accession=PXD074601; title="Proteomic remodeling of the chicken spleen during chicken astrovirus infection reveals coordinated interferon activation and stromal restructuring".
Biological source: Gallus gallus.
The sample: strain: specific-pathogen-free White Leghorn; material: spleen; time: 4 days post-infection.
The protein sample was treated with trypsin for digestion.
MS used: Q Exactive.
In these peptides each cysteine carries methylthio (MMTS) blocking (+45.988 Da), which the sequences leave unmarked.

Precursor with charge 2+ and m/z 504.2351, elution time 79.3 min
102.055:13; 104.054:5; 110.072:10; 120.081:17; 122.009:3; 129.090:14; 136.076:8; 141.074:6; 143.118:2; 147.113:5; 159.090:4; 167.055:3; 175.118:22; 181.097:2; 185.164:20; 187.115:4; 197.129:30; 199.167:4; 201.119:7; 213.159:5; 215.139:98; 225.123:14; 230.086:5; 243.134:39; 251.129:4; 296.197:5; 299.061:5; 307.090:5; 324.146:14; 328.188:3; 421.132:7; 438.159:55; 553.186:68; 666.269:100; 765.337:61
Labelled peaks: {"y(1)": 175.12, "y(3)": 438.16, "y(4)": 553.19, "y(5)": 666.27, "y(6)": 765.34, "b(2)": 243.13, "y(2)-NH3": 307.09, "y(3)-NH3": 421.13, "b(2)-H2O": 225.12, "a(1)": 102.06, "a(2)": 215.14, "int LV-CO": 185.16, "int LV": 213.16, "int VLD": 328.19}
Peptide matches:
  ELVLDNCR 99%
Modified residues: only the fixed ones
Elemental formula: C40H70N12O14S2
Calculated mass: 1006.4576 Da
Intensity explained: 77%
Backbone bonds with an ion: 5 of 7
Precursor neutral mass: 1006.456 Da